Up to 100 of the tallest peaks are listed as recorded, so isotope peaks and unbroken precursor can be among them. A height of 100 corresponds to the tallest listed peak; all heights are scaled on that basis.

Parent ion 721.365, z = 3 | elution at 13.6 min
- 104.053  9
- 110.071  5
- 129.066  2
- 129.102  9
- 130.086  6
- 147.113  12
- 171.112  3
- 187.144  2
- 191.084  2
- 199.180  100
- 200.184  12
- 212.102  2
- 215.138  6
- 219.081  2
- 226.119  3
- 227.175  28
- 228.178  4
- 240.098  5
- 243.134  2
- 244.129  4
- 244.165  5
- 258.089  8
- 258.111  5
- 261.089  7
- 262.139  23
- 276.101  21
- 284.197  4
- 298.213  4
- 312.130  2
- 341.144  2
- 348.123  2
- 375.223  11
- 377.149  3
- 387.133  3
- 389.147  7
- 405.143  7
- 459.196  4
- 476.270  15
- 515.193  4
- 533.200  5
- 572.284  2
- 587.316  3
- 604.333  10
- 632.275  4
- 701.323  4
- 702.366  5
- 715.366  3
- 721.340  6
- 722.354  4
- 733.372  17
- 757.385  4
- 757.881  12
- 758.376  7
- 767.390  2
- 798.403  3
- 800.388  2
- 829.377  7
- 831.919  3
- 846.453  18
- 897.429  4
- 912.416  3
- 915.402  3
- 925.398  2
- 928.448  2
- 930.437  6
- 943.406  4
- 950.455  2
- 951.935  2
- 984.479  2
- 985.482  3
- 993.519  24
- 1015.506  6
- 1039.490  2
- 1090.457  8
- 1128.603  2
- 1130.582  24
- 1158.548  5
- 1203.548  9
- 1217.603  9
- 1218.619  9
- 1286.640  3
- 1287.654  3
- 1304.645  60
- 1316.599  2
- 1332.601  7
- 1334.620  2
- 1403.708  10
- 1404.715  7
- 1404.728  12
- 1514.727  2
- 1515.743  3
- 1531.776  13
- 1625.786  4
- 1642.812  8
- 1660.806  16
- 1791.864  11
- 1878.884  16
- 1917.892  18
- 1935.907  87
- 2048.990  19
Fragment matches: y1+ = 147.113; y2+ = 262.139; y3+ = 375.223; y4+ = 476.270; y5+ = 604.333; y6+ = 733.372; y7+ = 846.453; y8+ = 993.519; y9+ = 1130.582; y10+ = 1217.603; y11+ = 1304.645; y12+ = 1403.708; y12++ = 702.366; y13+ = 1531.776; y14+ = 1660.806; y15+ = 1791.864; y16+ = 1878.884; y17+ = 1935.907; y18+ = 2048.990; b2+ = 227.175; b3+ = 284.197; b13++ = 715.366; y1-H2O+ = 129.102; y1-NH3+ = 130.086; y2-H2O+ = 244.129; y11-H2O+ = 1286.640; y13-NH3+ = 1514.727; y13-H2O++ = 757.385; y13-NH3++ = 757.881; y14-H2O+ = 1642.812; y17-H2O+ = 1917.892; b9-NH3+ = 928.448; a2+ = 199.180; int LG = 171.112; int TL-CO = 187.144; int SM-CO = 191.084; int TL = 215.138; int SM = 219.081; int LE = 243.134; int GSM-H2O = 258.089; int ME = 261.089; int GSM = 276.101; int SSH = 312.130; int SME = 348.123; int MEQ = 389.147; int GSME = 405.143; int SSHF = 459.196; imm M = 104.053; imm H = 110.071; a2+ isotope = 200.184; b2+ isotope = 228.178; y13-NH3++ isotope = 758.376; y11-H2O+ isotope = 1287.654; y12+ isotope = 1404.715; y13-NH3+ isotope = 1515.743
Top hit: LLGSMEQVSSHFLEQTLDK (prob. 99%)
Theoretical neutral mass: 2161.0725 Da; Share of listed intensity explained: 80%; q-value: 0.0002; Stretches of unproven order: none

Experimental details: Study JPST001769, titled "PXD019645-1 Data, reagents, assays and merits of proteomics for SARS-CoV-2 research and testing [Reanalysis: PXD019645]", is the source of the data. Digest: trypsin. The measurements were made on Orbitrap Fusion Lumos.